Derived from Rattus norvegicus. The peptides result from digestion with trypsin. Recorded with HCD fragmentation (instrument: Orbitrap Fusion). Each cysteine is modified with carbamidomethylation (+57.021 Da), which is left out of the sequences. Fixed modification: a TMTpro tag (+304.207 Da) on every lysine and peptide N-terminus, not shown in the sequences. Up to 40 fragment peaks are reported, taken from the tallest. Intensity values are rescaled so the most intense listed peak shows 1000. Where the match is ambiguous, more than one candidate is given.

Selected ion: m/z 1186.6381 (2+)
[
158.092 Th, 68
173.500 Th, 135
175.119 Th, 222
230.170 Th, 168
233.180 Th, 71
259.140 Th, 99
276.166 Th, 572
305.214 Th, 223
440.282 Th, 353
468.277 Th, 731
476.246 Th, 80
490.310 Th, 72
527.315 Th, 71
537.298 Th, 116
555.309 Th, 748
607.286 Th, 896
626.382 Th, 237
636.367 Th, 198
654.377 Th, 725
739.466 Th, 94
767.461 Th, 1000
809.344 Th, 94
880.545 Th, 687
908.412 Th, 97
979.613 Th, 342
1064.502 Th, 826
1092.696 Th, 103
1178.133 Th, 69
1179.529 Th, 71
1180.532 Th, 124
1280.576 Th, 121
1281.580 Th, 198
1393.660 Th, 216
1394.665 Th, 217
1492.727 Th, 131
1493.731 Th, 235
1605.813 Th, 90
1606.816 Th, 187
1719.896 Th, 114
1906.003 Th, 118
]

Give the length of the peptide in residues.
A total of 19 residues.

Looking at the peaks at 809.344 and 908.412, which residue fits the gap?
Taking the difference yields 99.068, in agreement with valine (V), residue mass 99.068.

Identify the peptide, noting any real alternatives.
YSVLLVLTDGVVSDMAETR
Confidence in the match: 99%

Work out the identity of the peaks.
b4 at 767.461, y5 at 607.286, y10 at 1064.502, b2 at 555.309, b1 at 468.277, b3 at 654.377, b5 at 880.545, y2 at 276.166, a1 at 440.282, b6 at 979.613, a3 at 626.382, y14 isotope at 1493.731, whole tag at 305.214, y1 at 175.119, y13 isotope at 1394.665, y13 at 1393.660, b3-H2O at 636.367, y14 at 1492.727, y12 at 1280.576, b2-H2O at 537.298, b7 at 1092.696, y2-NH3 at 259.140, y8 at 908.412, a4 at 739.466, y7 at 809.344, y15 at 1605.813, y4 at 476.246, a2 at 527.315, y11 at 1179.529, parent-NH3++ at 1178.133, y1-NH3 at 158.092

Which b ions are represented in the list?
b1, b2, b3, b4, b5, b6 and b7.

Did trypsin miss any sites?
No missed sites.

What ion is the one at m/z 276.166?
m/z 276.166 corresponds to y2, i.e. the last 2 residues (TR), charge 1+.